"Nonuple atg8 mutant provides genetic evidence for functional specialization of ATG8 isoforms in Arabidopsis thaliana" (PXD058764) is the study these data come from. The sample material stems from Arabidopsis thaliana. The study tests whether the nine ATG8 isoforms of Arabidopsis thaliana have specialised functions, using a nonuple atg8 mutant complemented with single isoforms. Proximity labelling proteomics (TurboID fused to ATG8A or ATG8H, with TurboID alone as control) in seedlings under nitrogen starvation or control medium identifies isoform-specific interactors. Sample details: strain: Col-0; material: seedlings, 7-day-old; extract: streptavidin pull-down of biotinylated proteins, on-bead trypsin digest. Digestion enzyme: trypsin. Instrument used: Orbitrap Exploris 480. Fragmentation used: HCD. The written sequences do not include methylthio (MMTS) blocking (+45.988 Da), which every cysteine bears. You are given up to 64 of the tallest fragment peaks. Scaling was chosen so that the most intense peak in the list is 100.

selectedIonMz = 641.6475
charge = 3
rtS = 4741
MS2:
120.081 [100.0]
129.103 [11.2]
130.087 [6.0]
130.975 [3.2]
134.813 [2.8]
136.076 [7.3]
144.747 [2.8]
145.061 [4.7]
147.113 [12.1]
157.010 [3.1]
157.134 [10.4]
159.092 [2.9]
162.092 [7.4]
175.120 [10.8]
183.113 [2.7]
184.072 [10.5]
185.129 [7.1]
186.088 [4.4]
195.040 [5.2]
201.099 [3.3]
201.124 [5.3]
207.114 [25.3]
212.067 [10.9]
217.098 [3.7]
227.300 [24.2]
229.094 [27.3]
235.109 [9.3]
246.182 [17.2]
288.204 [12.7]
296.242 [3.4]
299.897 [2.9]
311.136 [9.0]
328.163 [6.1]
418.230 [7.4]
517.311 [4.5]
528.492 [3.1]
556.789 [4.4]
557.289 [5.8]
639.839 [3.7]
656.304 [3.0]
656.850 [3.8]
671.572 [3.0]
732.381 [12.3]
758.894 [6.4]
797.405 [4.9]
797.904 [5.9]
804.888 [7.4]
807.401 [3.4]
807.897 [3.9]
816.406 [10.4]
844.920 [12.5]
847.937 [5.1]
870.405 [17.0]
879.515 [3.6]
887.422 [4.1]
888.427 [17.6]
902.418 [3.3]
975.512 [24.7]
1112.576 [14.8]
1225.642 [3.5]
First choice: FSGN(deam)GFSLHSEELTLQR, 0.98
Bonds covered: 9 of 16
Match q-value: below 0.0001
Residues whose order the peaks leave open: G5-F6, S7-L8, S10-L13, T14-Q16
Matched peaks: 120.081: imm F, 145.061: internal SG, 175.120: y1, 183.113: internal SL-H2O, 201.124: internal SL, 207.114: a2, 217.098: b2-H2O, 235.109: b2, 517.311: y4, 556.789: y9^2, 557.289: y9^2 iso1, 656.850: y11^2, 758.894: y13^2, 807.401: y14-H2O^2, 807.897: y14-NH3^2, 816.406: y14^2, 844.920: y15^2, 888.427: y16^2, 975.512: y8, 1112.576: y9